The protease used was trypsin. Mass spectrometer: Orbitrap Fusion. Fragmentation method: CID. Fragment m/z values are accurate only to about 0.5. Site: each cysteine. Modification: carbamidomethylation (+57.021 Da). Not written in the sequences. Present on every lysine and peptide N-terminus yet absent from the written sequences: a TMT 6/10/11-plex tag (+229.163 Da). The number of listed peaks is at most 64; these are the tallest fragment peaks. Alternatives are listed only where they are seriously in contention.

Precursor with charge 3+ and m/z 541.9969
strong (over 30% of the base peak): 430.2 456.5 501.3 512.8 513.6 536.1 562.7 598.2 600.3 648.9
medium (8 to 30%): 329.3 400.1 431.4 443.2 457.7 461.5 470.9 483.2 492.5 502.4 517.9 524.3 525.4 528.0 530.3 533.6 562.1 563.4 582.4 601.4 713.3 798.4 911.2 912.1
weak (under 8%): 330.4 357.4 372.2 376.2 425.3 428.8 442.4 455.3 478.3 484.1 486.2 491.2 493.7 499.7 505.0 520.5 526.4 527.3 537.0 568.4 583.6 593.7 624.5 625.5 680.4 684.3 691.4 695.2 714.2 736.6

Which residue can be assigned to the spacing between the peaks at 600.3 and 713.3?
Delta = 113.0; match: leucine or isoleucine (L/I) (residue mass 113.1).

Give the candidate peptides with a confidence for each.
{"LGNGINIIVATPGR": 0.99}

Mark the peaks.
y3 = 329.3, y7 2+ = 357.4, a2 = 372.2, b2 = 400.1, y4 = 430.2, y4 isotope = 431.4, b7 2+ = 456.5, y9 2+ = 470.9, y5-H2O = 483.2, a3 = 486.2, y5 = 501.3, y5 isotope = 502.4, b8 2+ = 512.8, y10 2+ = 527.3, p-H2O 3+ = 536.1, b9 2+ = 562.7, y6-H2O = 582.4, b10 2+ = 598.2, y6 = 600.3, y6 isotope = 601.4, b11 2+ = 648.9, b5 = 684.3, y7 = 713.3, y7 isotope = 714.2, b6 = 798.4